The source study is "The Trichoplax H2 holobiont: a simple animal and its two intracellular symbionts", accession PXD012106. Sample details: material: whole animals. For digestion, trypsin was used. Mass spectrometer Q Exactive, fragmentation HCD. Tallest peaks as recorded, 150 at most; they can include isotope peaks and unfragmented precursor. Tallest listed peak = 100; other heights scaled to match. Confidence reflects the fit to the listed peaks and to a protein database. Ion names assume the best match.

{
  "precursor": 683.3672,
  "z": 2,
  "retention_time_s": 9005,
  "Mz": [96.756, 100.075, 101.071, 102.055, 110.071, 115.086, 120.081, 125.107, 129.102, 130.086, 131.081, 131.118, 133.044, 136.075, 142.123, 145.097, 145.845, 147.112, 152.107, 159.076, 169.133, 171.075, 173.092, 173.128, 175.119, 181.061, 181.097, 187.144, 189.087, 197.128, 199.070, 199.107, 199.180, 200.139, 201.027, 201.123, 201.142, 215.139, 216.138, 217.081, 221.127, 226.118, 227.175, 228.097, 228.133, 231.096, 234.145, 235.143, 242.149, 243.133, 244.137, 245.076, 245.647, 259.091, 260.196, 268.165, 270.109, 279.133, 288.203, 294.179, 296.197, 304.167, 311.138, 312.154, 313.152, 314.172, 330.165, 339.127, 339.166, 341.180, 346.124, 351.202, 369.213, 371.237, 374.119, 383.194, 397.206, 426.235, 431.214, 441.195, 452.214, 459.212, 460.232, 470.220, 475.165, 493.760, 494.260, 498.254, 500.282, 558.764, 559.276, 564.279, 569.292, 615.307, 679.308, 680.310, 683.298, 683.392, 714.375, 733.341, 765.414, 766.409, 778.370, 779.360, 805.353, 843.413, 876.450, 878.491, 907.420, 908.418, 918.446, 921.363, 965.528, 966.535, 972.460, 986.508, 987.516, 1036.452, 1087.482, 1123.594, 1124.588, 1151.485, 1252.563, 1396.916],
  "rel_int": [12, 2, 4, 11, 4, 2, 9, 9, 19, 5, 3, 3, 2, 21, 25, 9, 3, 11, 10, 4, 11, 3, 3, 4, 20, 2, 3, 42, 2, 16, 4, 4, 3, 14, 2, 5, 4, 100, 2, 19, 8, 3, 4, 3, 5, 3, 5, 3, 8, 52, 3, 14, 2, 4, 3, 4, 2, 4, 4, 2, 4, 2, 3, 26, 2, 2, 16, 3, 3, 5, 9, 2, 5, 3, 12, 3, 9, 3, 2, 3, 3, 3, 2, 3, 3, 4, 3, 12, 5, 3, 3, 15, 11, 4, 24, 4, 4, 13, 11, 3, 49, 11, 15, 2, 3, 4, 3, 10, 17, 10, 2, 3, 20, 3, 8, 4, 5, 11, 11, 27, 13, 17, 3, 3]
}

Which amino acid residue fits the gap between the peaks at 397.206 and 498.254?
The residue matching the gap of 101.048 is threonine (T), residue mass 101.048.

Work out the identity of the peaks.
102.055 -> imm. E, 129.102 -> y1-H2O+, 130.086 -> y1-NH3+, 136.075 -> imm. Y, 147.112 -> y1+, 215.139 -> a2+, 234.145 -> y2+, 243.133 -> b2+, 244.137 -> b2+ isotope, 268.165 -> PVA internal, 312.154 -> b3-H2O+, 330.165 -> b3+, 369.213 -> ASLP internal, 383.194 -> b4-H2O+, 397.206 -> y3+, 470.220 -> b5-H2O+, 498.254 -> y4+, 569.292 -> y5+, 765.414 -> y7+, 878.491 -> y8+, 965.528 -> y9+, 966.535 -> y9+ isotope, 1123.594 -> y11+, 1124.588 -> y11+ isotope

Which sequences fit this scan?
IESASLPVATYSK, probability 0.99